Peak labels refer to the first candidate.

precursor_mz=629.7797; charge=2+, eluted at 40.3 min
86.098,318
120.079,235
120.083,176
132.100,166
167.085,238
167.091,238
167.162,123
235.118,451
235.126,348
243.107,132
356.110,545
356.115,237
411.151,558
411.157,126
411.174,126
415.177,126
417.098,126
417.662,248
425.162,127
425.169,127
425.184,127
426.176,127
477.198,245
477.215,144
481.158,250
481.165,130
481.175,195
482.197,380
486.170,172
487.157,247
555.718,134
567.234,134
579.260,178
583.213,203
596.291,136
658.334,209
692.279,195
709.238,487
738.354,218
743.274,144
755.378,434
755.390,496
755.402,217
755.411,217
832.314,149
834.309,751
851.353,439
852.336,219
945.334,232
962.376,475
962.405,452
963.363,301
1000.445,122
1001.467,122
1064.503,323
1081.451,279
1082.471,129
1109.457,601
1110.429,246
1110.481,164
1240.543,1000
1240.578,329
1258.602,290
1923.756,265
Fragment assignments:
132.100	y1 +I
658.334	y5
755.378	y6 +P
1001.467	y8 +DM
852.336	b7
738.354	y6-17
356.110	b3-17
486.170	b4-18
487.157	b4-17
583.213	b5-18
834.309	b7-18
417.662	b7-18(2+)
962.376	b8-18
963.363	b8-17
1109.457	b9-18
1110.429	b9-17
555.718	b9-17(2+)
86.098	imm(L/I)
120.079	imm(F)
Suggested sequence: QEDMPHNQFI - very strong, 99%
Formula: C54H79N15O18S | Calculated mass: 1257.5448 Da | Precursor error: +0.0 ppm | Explained intensity: 34% | Bond coverage: 5 of 9 | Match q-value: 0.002 | Protein: Lysosomal-associated transmembrane protein 5 (LAPTM5, Q13571) | Location: 176-185 | Protein's organism: Homo sapiens | Residues the ladder does not order: Q1-E2, D3-M4, H6-N7, Q8-F9

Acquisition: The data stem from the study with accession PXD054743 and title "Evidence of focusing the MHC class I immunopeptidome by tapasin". The sample originates from Homo sapiens. Experimental condition: strain: LCL 721.220; material: B-lymphoblast cell line; genotype: HLA-B*44:05 with tapasin; extract: MHC class I immunoaffinity purified peptides, acid eluted; fraction: 6. The experiment did not involve protease digestion of the sample. Analysis was carried out on TripleTOF 5600.